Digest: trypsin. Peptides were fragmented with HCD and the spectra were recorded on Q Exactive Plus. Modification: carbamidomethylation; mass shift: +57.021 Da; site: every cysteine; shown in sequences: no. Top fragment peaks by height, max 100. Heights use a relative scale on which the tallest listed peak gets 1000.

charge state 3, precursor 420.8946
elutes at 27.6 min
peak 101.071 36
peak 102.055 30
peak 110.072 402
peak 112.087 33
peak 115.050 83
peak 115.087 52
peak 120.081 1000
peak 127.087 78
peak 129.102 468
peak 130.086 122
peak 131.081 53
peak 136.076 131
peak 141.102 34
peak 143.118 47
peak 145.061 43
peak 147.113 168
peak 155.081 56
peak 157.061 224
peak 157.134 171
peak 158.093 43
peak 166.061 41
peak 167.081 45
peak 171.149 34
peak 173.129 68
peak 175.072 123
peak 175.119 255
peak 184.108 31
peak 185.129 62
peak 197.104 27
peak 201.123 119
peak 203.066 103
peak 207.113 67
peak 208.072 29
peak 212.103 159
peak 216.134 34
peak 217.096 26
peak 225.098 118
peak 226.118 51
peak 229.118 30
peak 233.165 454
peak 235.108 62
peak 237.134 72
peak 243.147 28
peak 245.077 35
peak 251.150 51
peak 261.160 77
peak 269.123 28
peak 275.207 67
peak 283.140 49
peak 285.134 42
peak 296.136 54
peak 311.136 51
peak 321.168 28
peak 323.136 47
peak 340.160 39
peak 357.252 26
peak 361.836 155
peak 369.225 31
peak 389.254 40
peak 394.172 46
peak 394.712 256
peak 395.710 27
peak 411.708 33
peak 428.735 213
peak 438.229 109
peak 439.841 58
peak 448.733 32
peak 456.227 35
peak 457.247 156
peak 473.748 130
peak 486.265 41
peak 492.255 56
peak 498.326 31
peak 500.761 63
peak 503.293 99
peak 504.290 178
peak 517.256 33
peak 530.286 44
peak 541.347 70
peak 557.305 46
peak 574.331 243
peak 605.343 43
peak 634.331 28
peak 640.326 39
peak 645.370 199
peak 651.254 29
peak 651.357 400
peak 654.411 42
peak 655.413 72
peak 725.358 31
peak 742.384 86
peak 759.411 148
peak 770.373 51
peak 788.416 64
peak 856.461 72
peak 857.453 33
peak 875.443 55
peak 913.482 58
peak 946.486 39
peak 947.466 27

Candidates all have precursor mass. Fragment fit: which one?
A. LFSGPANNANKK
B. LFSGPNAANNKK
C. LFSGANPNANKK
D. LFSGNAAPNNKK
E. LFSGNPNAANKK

Option: B; peptide: LFSGPNAANNKK. Matched b and y ions stand at 11 for A, 13 for B, 10 for C, 10 for D and 10 for E.

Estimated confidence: firm, 99%
Annotated peaks: 120.081: imm. F, 129.102: y1-H2O, 130.086: y1-NH3, 147.113: y1, 233.165: a2, 243.147: b2-H2O, 261.160: b2, 269.123: GPN internal, 275.207: y2, 283.140: PNA internal, 340.160: GPNA internal, 389.254: y3, 428.735: y8++, 448.733: y9-NH3++, 457.247: y9++, 486.265: y4-NH3, 500.761: y10++, 503.293: y4, 557.305: y5-NH3, 574.331: y5, 645.370: y6, 742.384: y7-NH3, 759.411: y7, 856.461: y8, 913.482: y9